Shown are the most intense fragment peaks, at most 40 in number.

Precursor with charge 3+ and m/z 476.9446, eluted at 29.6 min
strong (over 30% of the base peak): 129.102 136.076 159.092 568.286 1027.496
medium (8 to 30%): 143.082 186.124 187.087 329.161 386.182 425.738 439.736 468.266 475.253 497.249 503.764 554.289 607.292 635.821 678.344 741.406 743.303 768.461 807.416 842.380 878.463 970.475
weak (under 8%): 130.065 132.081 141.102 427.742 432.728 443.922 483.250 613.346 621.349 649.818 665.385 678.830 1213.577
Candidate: VPDVHLPKAPEVK
Est. probability: 60%
Alternatives: n/a
Fragment annotation:
y1-H2O	129.102
y7	768.461
y12 3+	443.922
y12 2+	665.385

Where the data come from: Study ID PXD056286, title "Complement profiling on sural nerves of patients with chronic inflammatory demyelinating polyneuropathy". Source organism: Homo sapiens. Conditions of this sample: material: sural nerve. The proteins underwent trypsin digestion. Note that the data were acquired on Q Exactive HF with HCD fragmentation.